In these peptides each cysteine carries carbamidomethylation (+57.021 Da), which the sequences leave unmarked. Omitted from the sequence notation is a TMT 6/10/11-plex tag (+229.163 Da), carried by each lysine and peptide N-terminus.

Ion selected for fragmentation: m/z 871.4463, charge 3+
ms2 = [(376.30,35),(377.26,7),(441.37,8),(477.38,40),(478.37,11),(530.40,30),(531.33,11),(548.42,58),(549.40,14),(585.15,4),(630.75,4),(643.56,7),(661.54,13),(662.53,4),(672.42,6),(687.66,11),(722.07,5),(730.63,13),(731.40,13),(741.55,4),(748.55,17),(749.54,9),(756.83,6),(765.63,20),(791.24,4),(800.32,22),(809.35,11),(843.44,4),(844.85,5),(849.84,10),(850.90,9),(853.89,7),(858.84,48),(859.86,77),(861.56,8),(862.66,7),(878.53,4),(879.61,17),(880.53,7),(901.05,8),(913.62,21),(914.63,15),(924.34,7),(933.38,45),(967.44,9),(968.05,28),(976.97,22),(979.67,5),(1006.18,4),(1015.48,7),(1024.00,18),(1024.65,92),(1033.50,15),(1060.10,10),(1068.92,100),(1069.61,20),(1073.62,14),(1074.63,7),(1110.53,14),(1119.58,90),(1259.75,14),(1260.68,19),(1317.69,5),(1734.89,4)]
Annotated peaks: 376.30 = y1 | 477.38 = y2 | 548.42 = y3 | 661.54 = y4 | 748.55 = y5 | 879.61 = y6 | 672.42 = b4 | 800.32 = b5 | 913.62 = b6 | 1073.62 = b7 | 1259.75 = b8 | 687.66 = b10 2+ | 933.38 = b15 2+ | 1068.92 = b18 2+ | 530.40 = y3-H2O | 643.56 = y4-H2O | 861.56 = y6-H2O | 722.07 = b11-H2O 2+ | 765.63 = b12-H2O 2+ | 858.84 = b14-H2O 2+ | 967.44 = b16-H2O 2+ | 1024.00 = b17-H2O 2+ | 377.26 = y1 isotope | 478.37 = y2 isotope | 531.33 = y3-H2O isotope | 549.40 = y3 isotope | 662.53 = y4 isotope | 749.54 = y5 isotope | 880.53 = y6 isotope | 914.63 = b6 isotope | 1074.63 = b7 isotope
Top hit: QQGEQICWGGSSSVMSLATK
Confidence: confident
Mods: only the fixed ones; Formula: C105[13C]8H184N28[15N]2O36S2; Error: +1.2 ppm; Intensity explained: 54%; Bonds covered: 12 of 19; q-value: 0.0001; Protein match: HAUS augmin-like complex subunit 7 (HAUS7, Q99871); Position in protein: 332-351; Taxon: Homo sapiens; Neutral mass: 2611.317 Da

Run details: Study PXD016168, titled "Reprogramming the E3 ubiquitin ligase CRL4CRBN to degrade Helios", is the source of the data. This one is from Homo sapiens. Experimental condition: run type: fraction series; strain: Jurkat; material: cells; health: T-cell acute lymphoblastic leukemia cell line; time: 4 hours; tmt channels: vehicle (DMSO) x3, ALV1 1 µM, ALV2 1 µM; fraction: 19. Cleavage enzyme: trypsin. The instrument was Orbitrap Fusion Lumos, and the fragmentation method was CID. Fragment tolerance: 0.5 m/z.